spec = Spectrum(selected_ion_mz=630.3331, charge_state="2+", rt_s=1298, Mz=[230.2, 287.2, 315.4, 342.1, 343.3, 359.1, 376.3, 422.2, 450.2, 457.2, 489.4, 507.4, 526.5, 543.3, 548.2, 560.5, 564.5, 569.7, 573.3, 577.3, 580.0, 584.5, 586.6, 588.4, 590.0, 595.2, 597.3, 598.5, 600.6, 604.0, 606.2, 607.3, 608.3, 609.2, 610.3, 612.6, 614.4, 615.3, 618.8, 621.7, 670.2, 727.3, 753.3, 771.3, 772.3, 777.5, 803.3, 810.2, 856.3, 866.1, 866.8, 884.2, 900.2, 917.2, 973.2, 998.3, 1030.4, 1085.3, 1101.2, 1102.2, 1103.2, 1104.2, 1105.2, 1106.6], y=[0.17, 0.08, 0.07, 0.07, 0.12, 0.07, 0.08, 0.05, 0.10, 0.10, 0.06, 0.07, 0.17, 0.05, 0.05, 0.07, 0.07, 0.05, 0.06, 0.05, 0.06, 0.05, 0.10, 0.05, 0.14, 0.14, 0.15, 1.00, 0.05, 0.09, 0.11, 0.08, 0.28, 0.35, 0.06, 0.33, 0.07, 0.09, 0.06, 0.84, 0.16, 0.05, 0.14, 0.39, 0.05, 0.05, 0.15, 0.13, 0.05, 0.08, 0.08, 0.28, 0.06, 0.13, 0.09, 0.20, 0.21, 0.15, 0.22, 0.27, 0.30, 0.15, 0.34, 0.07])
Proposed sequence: (tmt)-GYGYTINSR
Estimated probability: 99%
Modifications: a TMT 6/10/11-plex tag on the N-terminus | Formula: C53[13C]4H87N14[15N]O17 | Calculated monoisotopic mass: 1258.6509 Da | Share of listed intensity explained: 22% | Source protein: Multiple inositol polyphosphate phosphatase 1 (MINPP1, Q9UNW1) | Protein's organism: Homo sapiens | Observed mass: 1258.652 Da
Peaks accounted for: 771.3: b5+; 884.2: b6+; 998.3: b7+; 670.2: b4+; 1085.3: b8+; 590.0: y5+; 753.3: y6+; 810.2: y7+; 450.2: b2+; 973.2: y8+; 287.2: b1+; 359.1: y3-NH3+; 573.3: y5-NH3+; 422.2: a2+; 856.3: a6+; 772.3: b5+ M+1

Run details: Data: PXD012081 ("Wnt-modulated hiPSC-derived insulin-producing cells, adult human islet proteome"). This one is from Homo sapiens. The sample: run type: fraction series; material: hiPSC-derived pancreatic endocrine cells and adult pancreatic islets (mixed in TMT pool); extract: basic pH reversed-phase peptide fraction. Digested with trypsin. MS2 spectra: CID, acquired on Orbitrap Fusion. The fragment scans are low resolution (about ±0.5 m/z).